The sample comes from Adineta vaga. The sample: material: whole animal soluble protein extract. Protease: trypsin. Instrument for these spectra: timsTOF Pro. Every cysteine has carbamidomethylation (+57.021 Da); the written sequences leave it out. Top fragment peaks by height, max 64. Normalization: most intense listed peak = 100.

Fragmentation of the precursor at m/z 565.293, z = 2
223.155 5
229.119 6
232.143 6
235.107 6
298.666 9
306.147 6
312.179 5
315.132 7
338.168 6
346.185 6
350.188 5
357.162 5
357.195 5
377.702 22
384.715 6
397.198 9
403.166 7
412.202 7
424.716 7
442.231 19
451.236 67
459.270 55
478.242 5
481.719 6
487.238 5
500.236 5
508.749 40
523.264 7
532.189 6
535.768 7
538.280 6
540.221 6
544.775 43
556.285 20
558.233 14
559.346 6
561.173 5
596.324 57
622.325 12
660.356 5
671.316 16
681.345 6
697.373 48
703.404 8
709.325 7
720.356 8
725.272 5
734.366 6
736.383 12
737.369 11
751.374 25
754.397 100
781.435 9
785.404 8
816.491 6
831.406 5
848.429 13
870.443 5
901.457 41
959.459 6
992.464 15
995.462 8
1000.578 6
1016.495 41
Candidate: IDFGTHINGR
Estimated confidence: almost certain
Theoretical neutral mass: 1128.5676 Da | Share of listed intensity explained: 63% | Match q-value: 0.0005 | Stretches of unproven order: none
Assignments: [(229.12, "b(2)+"), (232.14, "y(2)+"), (298.67, "y(5)++"), (306.15, "int(FGT)"), (346.19, "y(3)+"), (377.70, "y(7)++"), (442.23, "y(8)-H2O++"), (451.24, "y(8)++"), (459.27, "y(4)+"), (478.24, "b(9)++"), (500.24, "y(9)-NH3++"), (508.75, "y(9)++"), (556.29, "precursor-H2O++"), (596.32, "y(5)+"), (671.32, "b(6)+"), (697.37, "y(6)+"), (736.38, "y(7)-H2O+"), (737.37, "y(7)-NH3+"), (754.40, "y(7)+"), (901.46, "y(8)+"), (1016.50, "y(9)+")]